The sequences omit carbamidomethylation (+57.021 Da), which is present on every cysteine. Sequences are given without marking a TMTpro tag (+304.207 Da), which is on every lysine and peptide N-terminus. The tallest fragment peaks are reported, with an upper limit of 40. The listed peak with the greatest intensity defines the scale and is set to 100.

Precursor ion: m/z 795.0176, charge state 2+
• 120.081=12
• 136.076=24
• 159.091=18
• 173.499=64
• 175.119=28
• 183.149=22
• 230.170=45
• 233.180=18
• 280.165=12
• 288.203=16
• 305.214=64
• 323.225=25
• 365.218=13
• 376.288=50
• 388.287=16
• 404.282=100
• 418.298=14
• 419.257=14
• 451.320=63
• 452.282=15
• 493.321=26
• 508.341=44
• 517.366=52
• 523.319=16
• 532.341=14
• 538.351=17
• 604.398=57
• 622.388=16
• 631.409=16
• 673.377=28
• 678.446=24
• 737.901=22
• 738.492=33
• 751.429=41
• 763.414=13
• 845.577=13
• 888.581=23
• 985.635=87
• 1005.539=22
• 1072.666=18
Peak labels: 451.32 y1 +K | 508.34 y2 +G | 678.45 y4 +GL | 888.58 y6 +PL | 985.64 y7 +P | 493.32 y7^2 | 1072.67 y8 +S | 404.28 b1 +V | 517.37 b2 +I | 604.40 b3 +S | 376.29 a1 | 365.22 PPLG internal | 305.21 tag ion
Possible peptides:
#1 VISPPLGLGK (very strong)
Explained intensity: 51%
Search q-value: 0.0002
From protein: Voltage-dependent P/Q-type calcium channel subunit alpha-1A (Cacna1a, P54282)
Protein positions: 1809-1818
Organism: Rattus norvegicus

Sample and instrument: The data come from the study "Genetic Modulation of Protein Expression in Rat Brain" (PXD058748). This one is from Rattus norvegicus. Experimental condition: material: whole brain. Protease: trypsin. Mass spectrometer: Orbitrap Fusion. Fragmentation method: HCD.